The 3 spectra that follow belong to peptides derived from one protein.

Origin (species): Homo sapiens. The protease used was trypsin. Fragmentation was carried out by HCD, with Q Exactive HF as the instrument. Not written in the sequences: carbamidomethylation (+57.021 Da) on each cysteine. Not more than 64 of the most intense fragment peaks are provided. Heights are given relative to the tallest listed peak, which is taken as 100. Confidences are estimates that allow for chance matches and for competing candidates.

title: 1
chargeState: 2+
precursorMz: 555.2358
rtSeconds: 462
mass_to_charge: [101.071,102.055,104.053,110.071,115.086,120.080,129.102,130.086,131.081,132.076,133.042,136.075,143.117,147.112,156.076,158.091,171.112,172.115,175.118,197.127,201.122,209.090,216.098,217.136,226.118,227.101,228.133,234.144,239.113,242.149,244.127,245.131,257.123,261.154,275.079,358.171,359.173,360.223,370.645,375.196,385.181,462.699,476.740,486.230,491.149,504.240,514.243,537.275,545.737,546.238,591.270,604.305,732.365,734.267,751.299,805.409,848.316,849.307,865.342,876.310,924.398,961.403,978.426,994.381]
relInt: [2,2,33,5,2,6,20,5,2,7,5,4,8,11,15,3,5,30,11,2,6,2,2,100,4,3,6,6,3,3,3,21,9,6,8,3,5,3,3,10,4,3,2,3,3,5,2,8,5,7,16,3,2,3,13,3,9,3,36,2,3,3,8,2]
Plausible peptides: {"MLNCSENNK": "90%"}
Labelled peaks:
147.112	y1 +K
261.154	y2 +N
375.196	y3 +N
504.240	y4 +E
591.270	y5 +S
751.299	y6 +C
865.342	y7 +N
978.426	y8 +L
245.131	b2 +ML
359.173	b3 +N
129.102	y1-H2O
130.086	y1-NH3
244.127	y2-NH3
358.171	y3-NH3
486.230	y4-H2O
734.267	y6-NH3
848.316	y7-NH3
961.403	y8-NH3
217.136	a2
228.133	int. LN
275.079	int. NC
102.055	imm E
104.053	imm M
133.042	imm C(cam)

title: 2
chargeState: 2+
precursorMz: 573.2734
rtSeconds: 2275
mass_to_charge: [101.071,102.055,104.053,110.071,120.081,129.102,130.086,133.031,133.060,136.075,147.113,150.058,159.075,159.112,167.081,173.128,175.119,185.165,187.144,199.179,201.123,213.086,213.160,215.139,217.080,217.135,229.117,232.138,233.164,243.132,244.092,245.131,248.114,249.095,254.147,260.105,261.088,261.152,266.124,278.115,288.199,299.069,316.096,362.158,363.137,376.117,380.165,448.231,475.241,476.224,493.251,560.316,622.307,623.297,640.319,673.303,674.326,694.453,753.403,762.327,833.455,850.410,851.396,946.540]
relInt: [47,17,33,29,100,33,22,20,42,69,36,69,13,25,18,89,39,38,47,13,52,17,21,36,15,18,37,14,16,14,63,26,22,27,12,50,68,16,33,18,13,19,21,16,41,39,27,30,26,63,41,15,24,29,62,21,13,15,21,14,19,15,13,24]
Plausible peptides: {"QHNIFLDQM": "99%"}
Labelled peaks:
150.058	y1 +M
278.115	y2 +Q
266.124	b2 +QH
380.165	b3 +N
493.251	b4 +I
640.319	b5 +F
753.403	b6 +L
260.105	y2-H2O
261.088	y2-NH3
376.117	y3-NH3
248.114	b2-H2O
249.095	b2-NH3
362.158	b3-H2O
363.137	b3-NH3
475.241	b4-H2O
476.224	b4-NH3
622.307	b5-H2O
623.297	b5-NH3
851.396	b7-NH3
101.071	a1
201.123	int. LD-CO
229.117	int. LD
244.092	int. DQ
104.053	imm M
110.071	imm H
120.081	imm F

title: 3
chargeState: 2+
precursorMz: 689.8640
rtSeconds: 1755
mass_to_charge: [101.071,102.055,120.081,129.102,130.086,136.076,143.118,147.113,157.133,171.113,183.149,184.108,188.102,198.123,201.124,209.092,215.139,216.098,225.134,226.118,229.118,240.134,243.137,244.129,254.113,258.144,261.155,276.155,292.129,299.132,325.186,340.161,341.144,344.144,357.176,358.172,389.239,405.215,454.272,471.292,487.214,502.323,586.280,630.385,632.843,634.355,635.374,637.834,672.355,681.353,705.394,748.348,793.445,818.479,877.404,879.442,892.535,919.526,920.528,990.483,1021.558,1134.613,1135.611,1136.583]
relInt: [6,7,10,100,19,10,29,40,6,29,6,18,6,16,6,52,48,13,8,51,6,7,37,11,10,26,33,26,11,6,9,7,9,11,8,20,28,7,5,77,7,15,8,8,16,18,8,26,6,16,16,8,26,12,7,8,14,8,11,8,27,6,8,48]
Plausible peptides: {"NKDEVYQILEK": "99%"}
Labelled peaks:
147.113	y1 +K
276.155	y2 +E
389.239	y3 +L
502.323	y4 +I
630.385	y5 +Q
793.445	y6 +Y
1021.558	y8 +EV
1136.583	y9 +D
632.843	y10^2 +K
358.172	b3 +NKD
487.214	b4 +E
586.280	b5 +V
877.404	b7 +YQ
990.483	b8 +I
129.102	y1-H2O
130.086	y1-NH3
258.144	y2-H2O
225.134	b2-H2O
226.118	b2-NH3
340.161	b3-H2O
341.144	b3-NH3
681.353	p-NH3^2
344.144	int. DEV
405.215	int. YQI
101.071	imm Q
102.055	imm E
136.076	imm Y

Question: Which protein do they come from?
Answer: Kinesin-like protein KIF11 (KIF11, P52732).

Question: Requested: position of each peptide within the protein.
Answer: NKDEVYQILEK (206-216), QHNIFLDQM (876-884), MLNCSENNK (961-969).

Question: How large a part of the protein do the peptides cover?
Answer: 29 of 1056 residues; coverage 3%.